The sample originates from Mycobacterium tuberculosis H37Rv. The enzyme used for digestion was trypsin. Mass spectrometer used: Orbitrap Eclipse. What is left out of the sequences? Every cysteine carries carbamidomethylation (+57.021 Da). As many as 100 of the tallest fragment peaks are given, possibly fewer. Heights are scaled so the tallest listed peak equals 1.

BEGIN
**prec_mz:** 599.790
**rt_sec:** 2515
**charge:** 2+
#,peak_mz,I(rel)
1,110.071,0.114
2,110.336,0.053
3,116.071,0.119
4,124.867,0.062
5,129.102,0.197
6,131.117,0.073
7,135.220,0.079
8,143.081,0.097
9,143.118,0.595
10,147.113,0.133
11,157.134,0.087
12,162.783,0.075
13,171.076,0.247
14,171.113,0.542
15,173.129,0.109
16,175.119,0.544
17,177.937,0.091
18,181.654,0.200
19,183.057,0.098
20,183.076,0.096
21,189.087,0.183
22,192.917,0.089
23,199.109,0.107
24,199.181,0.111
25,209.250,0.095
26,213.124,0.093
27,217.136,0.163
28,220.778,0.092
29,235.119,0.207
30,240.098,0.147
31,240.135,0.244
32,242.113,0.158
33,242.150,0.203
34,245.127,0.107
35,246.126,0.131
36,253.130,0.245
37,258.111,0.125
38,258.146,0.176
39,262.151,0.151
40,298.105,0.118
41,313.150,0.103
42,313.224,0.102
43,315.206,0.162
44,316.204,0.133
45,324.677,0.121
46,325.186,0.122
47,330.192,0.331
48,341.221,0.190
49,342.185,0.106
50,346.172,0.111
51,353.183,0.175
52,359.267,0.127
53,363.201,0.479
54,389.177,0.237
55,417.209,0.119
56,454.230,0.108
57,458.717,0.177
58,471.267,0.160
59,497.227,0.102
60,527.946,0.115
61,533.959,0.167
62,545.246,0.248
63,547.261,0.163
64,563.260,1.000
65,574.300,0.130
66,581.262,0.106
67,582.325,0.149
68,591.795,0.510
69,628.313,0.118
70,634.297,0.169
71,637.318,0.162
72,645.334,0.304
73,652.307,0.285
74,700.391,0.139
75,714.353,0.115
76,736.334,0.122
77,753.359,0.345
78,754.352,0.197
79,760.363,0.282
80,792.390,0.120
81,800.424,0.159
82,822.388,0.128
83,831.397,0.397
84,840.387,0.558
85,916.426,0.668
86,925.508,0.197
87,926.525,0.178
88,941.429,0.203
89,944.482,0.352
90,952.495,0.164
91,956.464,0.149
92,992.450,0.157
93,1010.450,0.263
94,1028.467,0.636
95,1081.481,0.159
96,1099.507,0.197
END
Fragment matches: 175.119 (y(1)); 262.151 (y(2)); 363.201 (y(3)); 581.262 (y(4)); 652.307 (y(5)); 753.359 (y(6)); 840.387 (y(7)); 941.429 (y(8)); 1028.467 (y(9)); 1099.507 (y(10)); 171.113 (b(2)); 258.146 (b(3)); 245.127 (y(2)-NH3); 346.172 (y(3)-NH3); 563.260 (y(4)-H2O); 634.297 (y(5)-H2O); 736.334 (y(6)-NH3); 822.388 (y(7)-H2O); 1010.450 (y(9)-H2O); 1081.481 (y(10)-H2O); 240.135 (b(3)-H2O); 143.118 (a(2))
What it could be:
1. VASTSTAW(diox)TSR, probability 90%
Modifications: dioxidation on W8 | Formula: C49H79N15O20 | Calculated mass: 1197.5626 Da | Intensity explained: 37% | Bonds covered: 10 of 10 | Organism: Mycobacterium tuberculosis | Measured neutral mass: 1197.565 Da | Order taken from the database: none